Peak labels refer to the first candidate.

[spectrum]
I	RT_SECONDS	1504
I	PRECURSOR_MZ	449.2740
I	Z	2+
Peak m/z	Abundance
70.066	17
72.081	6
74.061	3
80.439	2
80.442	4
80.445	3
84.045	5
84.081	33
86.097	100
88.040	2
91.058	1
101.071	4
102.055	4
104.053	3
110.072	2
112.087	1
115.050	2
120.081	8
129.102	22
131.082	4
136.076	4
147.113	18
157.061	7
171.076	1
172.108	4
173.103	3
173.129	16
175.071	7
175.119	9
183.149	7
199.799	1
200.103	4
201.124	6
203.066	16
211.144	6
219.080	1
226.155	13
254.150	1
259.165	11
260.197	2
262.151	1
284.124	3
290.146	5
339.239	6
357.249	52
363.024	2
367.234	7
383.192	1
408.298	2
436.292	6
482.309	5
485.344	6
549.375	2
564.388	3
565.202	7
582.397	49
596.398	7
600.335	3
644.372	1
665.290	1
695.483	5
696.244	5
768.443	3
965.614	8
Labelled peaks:
147.113: y(1) +K
260.197: y(2) +I
357.249: y(3) +P
485.344: y(4) +K
582.397: y(5) +P
695.483: y(6) +L
203.066: b(2) +SD
129.102: y(1)-H2O
339.239: y(3)-H2O
262.151: b(5)-H2O++
175.071: a(2)
183.149: internal LP-CO
211.144: internal LP
226.155: internal PK
436.292: internal LPKP
70.066: imm P
84.081: imm K-NH3
86.097: imm L/I
88.040: imm D
Interpretation: SDLPKPIK
Confidence in the match: almost certain, 99%
Modifications: none; Elemental formula: C41H72N10O12; Intensity explained: 66%; Backbone bonds with an ion: 6 of 7; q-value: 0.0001; Observed mass: 896.533 Da; Order not fixed by the main ion series: S1-D2

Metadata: Sample origin: Schistosoma mansoni. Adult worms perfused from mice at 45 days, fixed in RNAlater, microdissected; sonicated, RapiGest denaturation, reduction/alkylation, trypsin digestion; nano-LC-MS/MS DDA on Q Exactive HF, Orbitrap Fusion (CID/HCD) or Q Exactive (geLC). Digestion enzyme: trypsin.